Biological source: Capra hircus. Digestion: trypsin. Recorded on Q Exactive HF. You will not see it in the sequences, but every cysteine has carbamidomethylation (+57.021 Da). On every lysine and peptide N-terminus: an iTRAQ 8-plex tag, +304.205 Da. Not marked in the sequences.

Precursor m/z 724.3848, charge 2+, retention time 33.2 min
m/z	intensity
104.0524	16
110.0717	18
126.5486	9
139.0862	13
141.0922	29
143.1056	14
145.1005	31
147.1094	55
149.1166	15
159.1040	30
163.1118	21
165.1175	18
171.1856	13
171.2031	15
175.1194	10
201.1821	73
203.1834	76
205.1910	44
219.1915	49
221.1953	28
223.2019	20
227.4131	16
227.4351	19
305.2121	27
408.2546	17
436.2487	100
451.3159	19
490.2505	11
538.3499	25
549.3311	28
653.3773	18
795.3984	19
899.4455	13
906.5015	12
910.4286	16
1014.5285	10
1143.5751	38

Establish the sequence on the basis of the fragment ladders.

Neutral precursor mass: 1446.755 Da, from m/z 724.3848 at charge 2+.

Reading the y ions from the C-terminus, with water plus a proton (19.018) as the start:
y1 451.3159: +432.2981 = K(+304.21)
y2 538.3499: +87.0340 = S
y3 653.3773: +115.0274 = D
y5 899.4455: +246.0682 = a gap, perhaps D + M
From the final y ion to the whole peptide (MH+): 548.32 = a gap, perhaps F + P, or L/I + M, after taking off the terminal +304.21

Reading from the N-terminal end, the b series starts at a proton (1.007):
b1 436.2487: +435.2414 = M with the terminal +304.21
b2 549.3311: +113.0824 = L/I
b4 795.3984: +246.0673 = a gap, perhaps D + M
b5 910.4286: +115.0302 = D
Delta mass, final b ion to full peptide (MH+ minus water): 519.32 = a gap, perhaps K(+304.21) + S

Sequence with mass gaps: ML[246.0673 Da]DSK. L is written for L/I.

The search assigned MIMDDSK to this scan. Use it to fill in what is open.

246.0673 = MD (calculated 246.067)
The peptide's calculated mass is 1446.767 Da.

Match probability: 0.98
Annotation:
Imm-M	104.05
tag ion	305.21
a1	408.25
b1	436.25
y1	451.32
y2	538.35
b2	549.33
y3	653.38
b4	795.40
y5	899.45
b5	910.43